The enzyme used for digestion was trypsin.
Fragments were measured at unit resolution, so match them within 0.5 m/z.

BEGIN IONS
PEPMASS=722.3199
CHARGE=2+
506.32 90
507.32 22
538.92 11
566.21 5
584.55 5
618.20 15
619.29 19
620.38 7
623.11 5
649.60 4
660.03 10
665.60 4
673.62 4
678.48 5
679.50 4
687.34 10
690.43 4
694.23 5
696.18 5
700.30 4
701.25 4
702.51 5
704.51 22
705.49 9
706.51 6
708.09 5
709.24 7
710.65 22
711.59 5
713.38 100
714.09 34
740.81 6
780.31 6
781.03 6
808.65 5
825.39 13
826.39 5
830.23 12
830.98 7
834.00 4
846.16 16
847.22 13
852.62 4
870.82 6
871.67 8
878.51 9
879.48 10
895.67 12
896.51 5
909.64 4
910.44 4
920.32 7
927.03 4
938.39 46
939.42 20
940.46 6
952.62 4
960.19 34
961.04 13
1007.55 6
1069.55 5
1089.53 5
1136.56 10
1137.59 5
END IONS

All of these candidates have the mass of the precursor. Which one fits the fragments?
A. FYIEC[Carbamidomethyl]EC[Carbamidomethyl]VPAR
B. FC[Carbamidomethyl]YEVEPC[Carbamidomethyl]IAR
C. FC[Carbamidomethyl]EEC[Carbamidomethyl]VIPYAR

C, namely FC[Carbamidomethyl]EEC[Carbamidomethyl]VIPYAR. b and y ions matched: 1 for A, 1 for B and 8 for C.

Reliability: 0.95
Ion assignments: 506.32 y4, 507.32 y4 isotope, 566.21 b4, 619.29 y5, 620.38 y5 isotope, 713.38 parent-H2O(2+), 825.39 b6, 826.39 b6 isotope, 878.51 y7, 910.44 a7, 920.32 b7-H2O, 938.39 b7, 939.42 b7 isotope, 1007.55 y8, 1136.56 y9, 1137.59 y9 isotope